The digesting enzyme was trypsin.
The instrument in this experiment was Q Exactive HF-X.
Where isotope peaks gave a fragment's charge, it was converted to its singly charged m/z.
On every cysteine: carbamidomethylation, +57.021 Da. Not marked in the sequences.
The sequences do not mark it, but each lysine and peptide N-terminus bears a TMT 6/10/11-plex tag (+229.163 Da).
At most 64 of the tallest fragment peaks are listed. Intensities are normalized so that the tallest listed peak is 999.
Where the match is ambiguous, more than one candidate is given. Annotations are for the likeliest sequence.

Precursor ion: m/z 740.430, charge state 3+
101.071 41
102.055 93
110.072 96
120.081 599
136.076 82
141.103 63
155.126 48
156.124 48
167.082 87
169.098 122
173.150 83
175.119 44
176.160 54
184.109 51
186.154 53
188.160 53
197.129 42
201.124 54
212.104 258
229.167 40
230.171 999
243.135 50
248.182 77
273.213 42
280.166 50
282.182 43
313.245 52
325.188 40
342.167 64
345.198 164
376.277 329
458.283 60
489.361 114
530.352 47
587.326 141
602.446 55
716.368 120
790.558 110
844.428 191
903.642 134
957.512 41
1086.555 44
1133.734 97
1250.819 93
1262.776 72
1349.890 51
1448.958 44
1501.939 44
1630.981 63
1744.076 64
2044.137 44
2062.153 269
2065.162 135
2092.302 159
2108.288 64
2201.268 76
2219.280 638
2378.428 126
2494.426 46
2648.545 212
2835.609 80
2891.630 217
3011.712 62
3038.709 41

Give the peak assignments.
230.171 -> tag ion, 2219.280 -> precursor, 376.277 -> y1, 844.428 -> b5, 345.198 -> b1, 587.326 -> b3, 903.642 -> y4, 716.368 -> b4, 790.558 -> y3, 1133.734 -> y6, 102.055 -> Imm-E, 1262.776 -> y7, 458.283 -> b2, 1086.555 -> b7, 957.512 -> b6, 101.071 -> Imm-Q

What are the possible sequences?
{"DLEEQIETELGKK": "very strong, 99%"}

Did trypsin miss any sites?
Cleavage did not occur after K12; the total is 1.

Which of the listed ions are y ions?
y1, y3, y4, y6 and y7.

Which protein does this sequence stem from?
Coiled-coil domain-containing protein 22 (CCDC22, O60826), residues 586 to 598.

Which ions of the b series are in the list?
b1, b2, b3, b4, b5, b6 and b7.